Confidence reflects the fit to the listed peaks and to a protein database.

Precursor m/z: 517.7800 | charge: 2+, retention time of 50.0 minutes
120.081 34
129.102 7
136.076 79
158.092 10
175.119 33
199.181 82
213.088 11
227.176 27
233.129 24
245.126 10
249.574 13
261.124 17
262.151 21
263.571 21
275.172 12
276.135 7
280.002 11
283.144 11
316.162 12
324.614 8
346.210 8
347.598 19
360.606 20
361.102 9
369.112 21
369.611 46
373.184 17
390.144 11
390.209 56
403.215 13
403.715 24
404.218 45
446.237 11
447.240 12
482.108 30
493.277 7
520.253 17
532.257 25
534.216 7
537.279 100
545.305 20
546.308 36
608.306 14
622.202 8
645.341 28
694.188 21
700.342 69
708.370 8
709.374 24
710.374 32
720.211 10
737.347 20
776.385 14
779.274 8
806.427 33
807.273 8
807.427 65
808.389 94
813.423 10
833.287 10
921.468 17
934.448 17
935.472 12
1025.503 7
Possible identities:
* LLAEDFAAGK 0.99
Modifications: none | Chemical formula: C47H75N11O15 | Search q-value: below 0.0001 | Species: Moorella thermoacetica | Neutral mass: 1033.545 Da
Interpreted peaks: 275.172 is y3, 346.210 is y4, 493.277 is y5, 608.306 is y6, 737.347 is y7, 808.389 is y8, 921.468 is y9, 227.176 is b2, 129.102 is y1-H2O, 813.423 is b8-H2O, 199.181 is a2, 120.081 is immonium F
Probable co-eluting peptide: VGTMIEMPR, 2+, precursor 517.26. Ions: 175.119 is y1, 403.215 is y3, 532.257 is y4, 645.341 is y5, 776.385 is y6, 934.448 is y8

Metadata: Derived from Moorella thermoacetica ATCC 39073. Experimental condition: strain: ATCC 39073. The digest was prepared with trypsin. Instrument: Orbitrap Fusion Lumos, HCD.